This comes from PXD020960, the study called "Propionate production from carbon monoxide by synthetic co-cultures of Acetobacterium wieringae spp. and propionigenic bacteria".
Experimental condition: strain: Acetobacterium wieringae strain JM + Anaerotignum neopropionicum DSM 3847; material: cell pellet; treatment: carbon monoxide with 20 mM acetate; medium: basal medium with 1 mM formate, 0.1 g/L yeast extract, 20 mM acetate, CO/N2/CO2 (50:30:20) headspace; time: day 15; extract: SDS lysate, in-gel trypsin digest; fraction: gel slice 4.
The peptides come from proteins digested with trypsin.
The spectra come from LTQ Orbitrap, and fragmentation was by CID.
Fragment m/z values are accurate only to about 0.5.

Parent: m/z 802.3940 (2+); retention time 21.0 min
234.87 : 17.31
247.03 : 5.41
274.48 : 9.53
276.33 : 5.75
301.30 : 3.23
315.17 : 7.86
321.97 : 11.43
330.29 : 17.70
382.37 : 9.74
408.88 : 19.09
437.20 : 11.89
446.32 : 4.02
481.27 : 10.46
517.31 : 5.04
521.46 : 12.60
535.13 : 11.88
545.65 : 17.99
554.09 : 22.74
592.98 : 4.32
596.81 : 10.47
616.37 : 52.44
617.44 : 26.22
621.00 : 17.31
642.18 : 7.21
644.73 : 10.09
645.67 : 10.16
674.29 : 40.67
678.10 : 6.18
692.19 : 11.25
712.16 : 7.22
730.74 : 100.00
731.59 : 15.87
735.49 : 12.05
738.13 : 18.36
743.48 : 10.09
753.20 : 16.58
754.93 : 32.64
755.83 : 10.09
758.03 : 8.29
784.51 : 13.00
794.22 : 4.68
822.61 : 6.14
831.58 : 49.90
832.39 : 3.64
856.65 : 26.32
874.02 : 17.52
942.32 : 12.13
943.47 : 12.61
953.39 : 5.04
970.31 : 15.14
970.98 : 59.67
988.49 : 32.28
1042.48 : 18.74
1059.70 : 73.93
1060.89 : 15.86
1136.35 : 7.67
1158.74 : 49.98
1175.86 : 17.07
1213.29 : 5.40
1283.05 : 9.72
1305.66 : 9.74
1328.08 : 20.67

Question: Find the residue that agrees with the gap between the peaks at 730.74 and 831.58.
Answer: The difference is 100.84, which corresponds to threonine (T), residue mass 101.05.

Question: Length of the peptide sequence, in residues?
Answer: Its length is 14 residues.

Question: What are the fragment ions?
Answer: y2 276.33, y5 616.37, y6 730.74, y7 831.58, y9 1059.70, y10 1158.74, y11 1305.66, y13++ 753.20, b4 446.32, b5 545.65, b9 988.49, b8-H2O 856.65, a5 517.31, y5 13C 617.44, y6 13C 731.59, y7 13C 832.39, y9 13C 1060.89

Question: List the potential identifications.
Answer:
1. VAQM[+15.9949]VDITNPQDTR: 0.99